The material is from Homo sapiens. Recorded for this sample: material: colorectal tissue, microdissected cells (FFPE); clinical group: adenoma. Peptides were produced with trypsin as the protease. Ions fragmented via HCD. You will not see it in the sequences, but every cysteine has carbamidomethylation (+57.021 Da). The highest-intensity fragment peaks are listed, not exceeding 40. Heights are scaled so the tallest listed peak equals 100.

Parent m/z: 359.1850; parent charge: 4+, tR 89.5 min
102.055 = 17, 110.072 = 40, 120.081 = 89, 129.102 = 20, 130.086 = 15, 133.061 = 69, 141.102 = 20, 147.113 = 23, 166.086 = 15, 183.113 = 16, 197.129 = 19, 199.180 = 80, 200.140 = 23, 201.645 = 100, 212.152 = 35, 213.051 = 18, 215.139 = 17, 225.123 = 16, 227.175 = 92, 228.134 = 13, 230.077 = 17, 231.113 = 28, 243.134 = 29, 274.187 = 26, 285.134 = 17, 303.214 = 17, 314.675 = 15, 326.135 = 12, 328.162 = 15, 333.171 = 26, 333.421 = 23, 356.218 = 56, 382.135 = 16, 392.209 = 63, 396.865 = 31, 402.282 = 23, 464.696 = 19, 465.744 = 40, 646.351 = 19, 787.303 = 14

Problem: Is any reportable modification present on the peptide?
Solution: The answer is no.

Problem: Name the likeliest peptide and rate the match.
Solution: NLEFFHEDVRK (99%)

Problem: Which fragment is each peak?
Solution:
mz,ion
147.113,y1
303.214,y2
402.282,y3
201.645,y3++
646.351,y5
392.209,y6++
465.744,y7++
228.134,b2
129.102,y1-H2O
130.086,y1-NH3
314.675,y5-H2O++
200.140,a2
382.135,internal-HED
102.055,E immonium
110.072,H immonium
120.081,F immonium